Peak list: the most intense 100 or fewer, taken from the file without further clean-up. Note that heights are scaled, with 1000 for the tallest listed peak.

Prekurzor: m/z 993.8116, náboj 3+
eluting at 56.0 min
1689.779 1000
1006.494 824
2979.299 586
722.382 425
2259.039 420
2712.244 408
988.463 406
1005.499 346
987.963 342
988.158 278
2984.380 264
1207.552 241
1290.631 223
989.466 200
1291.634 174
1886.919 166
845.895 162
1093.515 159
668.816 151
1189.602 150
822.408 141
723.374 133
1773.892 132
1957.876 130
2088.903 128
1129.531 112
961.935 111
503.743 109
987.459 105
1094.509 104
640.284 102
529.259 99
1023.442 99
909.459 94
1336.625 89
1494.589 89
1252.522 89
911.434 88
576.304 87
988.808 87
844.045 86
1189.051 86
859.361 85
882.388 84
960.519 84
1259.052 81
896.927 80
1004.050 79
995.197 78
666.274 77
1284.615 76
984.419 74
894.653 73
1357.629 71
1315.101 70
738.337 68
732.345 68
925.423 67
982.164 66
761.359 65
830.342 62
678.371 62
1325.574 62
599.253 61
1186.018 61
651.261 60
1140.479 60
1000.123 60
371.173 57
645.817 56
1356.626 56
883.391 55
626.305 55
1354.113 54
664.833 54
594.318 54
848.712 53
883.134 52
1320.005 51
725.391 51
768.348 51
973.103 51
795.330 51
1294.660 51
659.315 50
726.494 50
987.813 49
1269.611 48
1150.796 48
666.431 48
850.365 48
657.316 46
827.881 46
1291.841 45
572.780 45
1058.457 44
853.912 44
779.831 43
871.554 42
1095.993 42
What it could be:
* PAVPTQQPADPSTPEQQNSPSGSEQFVR (good)
PTMs: none
Calculated monoisotopic mass: 2978.4006 Da
Share of listed intensity explained: 44%
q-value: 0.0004
Organism: Homo sapiens
Order not fixed by the main ion series: P1-V3, P4-Q6, P8-D10, P11-T13, P14-E15, P20-S21, G22-R28
Ion assignments:
y7 822.41
y9 1006.49
y9(2+) 503.74
y10 1093.52
y11 1207.55
y13(2+) 732.35
y15 1689.78
y18(2+) 987.96
y21(2+) 1129.53
y25 2712.24
y25(2+) 1356.63
b6 594.32
b7 722.38
b10 1005.50
b13 1290.63
y12-18(2+) 659.32
y18-17 1957.88
b6-18 576.30
parent-18(3+) 987.81
y18(2+) 13C 988.46
y10 13C 1094.51
b13 13C 1291.63

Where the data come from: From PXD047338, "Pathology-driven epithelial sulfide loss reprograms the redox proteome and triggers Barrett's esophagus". The specimen is from Homo sapiens. Sample conditions: material: esophageal biopsy. The digestion used trypsin. Spectrometer: timsTOF Pro 2.